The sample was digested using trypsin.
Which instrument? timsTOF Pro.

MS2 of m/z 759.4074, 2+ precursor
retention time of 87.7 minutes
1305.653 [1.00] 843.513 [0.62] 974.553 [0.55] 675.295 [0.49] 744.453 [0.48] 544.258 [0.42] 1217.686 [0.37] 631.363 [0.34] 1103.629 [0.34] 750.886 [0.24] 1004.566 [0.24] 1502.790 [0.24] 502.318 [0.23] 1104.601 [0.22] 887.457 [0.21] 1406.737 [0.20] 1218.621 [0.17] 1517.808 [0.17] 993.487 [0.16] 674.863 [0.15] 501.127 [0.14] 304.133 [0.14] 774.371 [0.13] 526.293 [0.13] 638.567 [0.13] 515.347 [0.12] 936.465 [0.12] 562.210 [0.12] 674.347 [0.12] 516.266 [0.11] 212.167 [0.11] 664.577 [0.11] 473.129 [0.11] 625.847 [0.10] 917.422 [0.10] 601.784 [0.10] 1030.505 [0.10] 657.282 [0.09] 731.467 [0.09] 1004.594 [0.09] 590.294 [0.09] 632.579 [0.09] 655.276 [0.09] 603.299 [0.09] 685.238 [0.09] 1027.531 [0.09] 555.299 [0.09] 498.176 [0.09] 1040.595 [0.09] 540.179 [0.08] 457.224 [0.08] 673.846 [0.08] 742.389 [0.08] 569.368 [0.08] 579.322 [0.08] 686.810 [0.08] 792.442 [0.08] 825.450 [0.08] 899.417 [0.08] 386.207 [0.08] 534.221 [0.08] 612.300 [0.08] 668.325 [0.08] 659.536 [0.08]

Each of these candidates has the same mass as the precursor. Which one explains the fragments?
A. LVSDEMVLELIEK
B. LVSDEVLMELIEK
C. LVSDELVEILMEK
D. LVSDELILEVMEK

Candidate A. Matched b and y fragment ions: 11 for A, 7 for B, 4 for C and 4 for D.

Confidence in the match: almost certain, 99%
Identified fragments: 502.318 [y4] | 631.363 [y5] | 744.453 [y6] | 843.513 [y7] | 974.553 [y8] | 1218.621 [y10] | 1305.653 [y11] | 544.258 [b5] | 675.295 [b6] | 774.371 [b7] | 887.457 [b8] | 657.282 [b6-H2O] | 516.266 [a5] | 750.886 [parent-NH3++] | 1517.808 [parent]